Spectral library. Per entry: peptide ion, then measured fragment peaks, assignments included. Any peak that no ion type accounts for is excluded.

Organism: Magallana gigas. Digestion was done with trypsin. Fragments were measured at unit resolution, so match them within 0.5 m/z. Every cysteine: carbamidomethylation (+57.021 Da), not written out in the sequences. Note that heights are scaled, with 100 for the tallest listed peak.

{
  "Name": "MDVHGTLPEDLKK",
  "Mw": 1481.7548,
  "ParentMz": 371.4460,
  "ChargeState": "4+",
  "data": [[194.7, 9, "y(3)^2"], [258.2, 5, "y(2)-17"], [365.5, 7, "y(6)^2"], [445.5, 10, "y(12)-18^3"], [451.5, 100, "y(12)^3"], [500.8, 22, "y(9)^2"], [548.4, 4, "b(10)^2"], [569.4, 2, "y(10)^2"]]
}
Match probability: 99%

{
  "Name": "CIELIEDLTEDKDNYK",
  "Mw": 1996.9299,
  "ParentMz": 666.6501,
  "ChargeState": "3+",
  "data": [[246.2, 9, "a(2)"], [274.1, 4, "b(2)"], [403.3, 4, "b(3)"], [516.2, 3, "b(4)"], [563.5, 6, "y(9)^2"], [620.9, 4, "y(10)^2"], [629.4, 2, "b(5)"], [649.3, 4, "y(5)-18"], [685.5, 11, "y(11)^2"], [742.0, 22, "y(12)^2"], [798.6, 22, "y(13)^2"], [854.1, 10, "y(14)-18^2"], [863.1, 100, "y(14)^2"], [919.8, 2, "y(15)^2"]]
}
Match probability: 99%

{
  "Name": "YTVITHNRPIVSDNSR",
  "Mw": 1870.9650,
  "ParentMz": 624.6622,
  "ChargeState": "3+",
  "data": [[376.3, 9, "y(3)"], [466.0, 10, "y(12)^3"], [493.5, 13, "b(8)^2"], [503.8, 18, "y(13)^3"], [536.8, 49, "y(14)^3"], [542.0, 9, "b(9)^2"], [570.5, 24, "y(15)^3 or y(10)-18^2"], [579.5, 33, "y(10)^2"], [589.4, 8, "b(10)-18^2"], [648.0, 49, "y(11)^2 or b(11)^2"], [698.6, 100, "y(12)^2"], [749.2, 12, "b(13)^2"], [755.1, 91, "y(13)^2"], [804.7, 86, "y(14)^2"], [855.1, 12, "y(15)^2"], [887.5, 11, "y(8)"], [985.5, 11, "b(8)"], [986.5, 9, "b(8) isotope"]]
}
Match probability: 99%

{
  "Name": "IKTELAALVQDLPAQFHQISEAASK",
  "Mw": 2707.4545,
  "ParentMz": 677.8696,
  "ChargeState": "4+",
  "data": [[707.6, 100, "y(13)^2"], [727.5, 10, "b(7)"], [821.7, 57, "y(15)^2"], [840.6, 18, "b(8)"], [841.5, 10, "b(8) isotope"], [885.7, 60, "y(16)^2"]]
}
Match probability: 99%

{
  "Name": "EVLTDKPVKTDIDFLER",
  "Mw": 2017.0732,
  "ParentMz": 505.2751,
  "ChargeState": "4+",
  "data": [[282.8, 19, "y(4)^2"], [304.2, 39, "y(2)"], [324.2, 4, "b(3)-18"], [340.3, 9, "y(5)^2"], [417.3, 26, "y(3)"], [418.3, 7, "y(3) isotope"], [564.3, 17, "y(4)"], [565.3, 4, "y(4) isotope"], [597.5, 18, "y(15)^3"], [605.0, 10, "b(11)-18^2"], [661.6, 12, "b(12)-18^2"], [679.4, 4, "y(5)"], [719.1, 100, "b(13)-18^2"], [783.6, 7, "b(7)"], [792.6, 36, "y(6)"], [793.4, 10, "y(6) isotope"]]
}
Match probability: 99%